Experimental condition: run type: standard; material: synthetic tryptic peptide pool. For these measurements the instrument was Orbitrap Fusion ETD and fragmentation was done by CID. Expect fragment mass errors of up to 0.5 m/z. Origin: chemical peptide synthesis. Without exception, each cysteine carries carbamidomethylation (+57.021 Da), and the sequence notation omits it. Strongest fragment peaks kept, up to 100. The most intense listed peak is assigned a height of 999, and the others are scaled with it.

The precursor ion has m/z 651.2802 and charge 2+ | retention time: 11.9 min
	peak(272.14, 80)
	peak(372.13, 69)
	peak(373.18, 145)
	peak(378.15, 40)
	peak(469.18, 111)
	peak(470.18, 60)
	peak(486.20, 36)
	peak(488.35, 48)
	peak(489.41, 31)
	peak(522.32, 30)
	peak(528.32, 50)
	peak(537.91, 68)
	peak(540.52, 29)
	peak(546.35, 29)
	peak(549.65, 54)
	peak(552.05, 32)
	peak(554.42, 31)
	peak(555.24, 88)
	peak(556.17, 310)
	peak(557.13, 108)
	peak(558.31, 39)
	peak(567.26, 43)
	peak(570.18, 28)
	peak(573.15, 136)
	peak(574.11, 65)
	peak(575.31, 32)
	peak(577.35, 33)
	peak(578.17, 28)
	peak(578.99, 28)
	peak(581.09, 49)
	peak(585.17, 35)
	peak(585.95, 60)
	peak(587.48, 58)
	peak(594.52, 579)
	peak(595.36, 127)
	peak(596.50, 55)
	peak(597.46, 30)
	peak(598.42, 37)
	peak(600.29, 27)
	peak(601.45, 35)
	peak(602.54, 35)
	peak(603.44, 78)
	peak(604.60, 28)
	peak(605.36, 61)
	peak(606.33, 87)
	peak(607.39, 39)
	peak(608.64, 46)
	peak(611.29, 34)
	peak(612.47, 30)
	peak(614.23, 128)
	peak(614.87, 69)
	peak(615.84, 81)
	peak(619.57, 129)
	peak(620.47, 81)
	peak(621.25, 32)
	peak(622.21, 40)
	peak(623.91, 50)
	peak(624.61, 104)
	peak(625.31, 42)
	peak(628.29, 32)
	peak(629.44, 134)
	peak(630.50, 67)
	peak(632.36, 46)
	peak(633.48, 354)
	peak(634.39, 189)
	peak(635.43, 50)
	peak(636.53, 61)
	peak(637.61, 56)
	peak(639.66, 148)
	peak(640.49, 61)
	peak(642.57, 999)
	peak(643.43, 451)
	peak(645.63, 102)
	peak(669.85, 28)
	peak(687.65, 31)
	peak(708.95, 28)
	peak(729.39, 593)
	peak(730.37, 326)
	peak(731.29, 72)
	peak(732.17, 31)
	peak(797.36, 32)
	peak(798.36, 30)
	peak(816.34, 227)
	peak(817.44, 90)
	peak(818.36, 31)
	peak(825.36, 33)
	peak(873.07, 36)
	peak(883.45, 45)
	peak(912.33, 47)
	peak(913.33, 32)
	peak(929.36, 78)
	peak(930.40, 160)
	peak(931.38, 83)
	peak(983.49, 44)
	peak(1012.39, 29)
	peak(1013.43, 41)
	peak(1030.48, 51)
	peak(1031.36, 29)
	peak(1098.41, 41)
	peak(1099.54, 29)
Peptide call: GGPCNSPGSDTPR - 99%
Mods: only the fixed ones; Formula: C50H80N18O21S; Theoretical neutral mass: 1300.5466 Da; Error: -0.6 ppm; Share of listed intensity explained: 48%
Peak assignments: {"y2": 272.14, "b4": 372.13, "y3": 373.18, "b5-NH3": 469.18, "b5": 486.20, "y4": 488.35, "b6-H2O": 555.24, "b6-NH3": 556.17, "b6-NH3 M+1": 557.13, "b6": 573.15, "b6 M+1": 574.11, "y11^2+": 594.52, "y6": 632.36, "precursor-H2O^2+": 642.57, "y7": 729.39, "y7 M+1": 730.37, "y8": 816.34, "y8 M+1": 817.44, "b10": 929.36, "y9": 930.40, "y9 M+1": 931.38, "b11-H2O": 1012.39, "b11-NH3": 1013.43}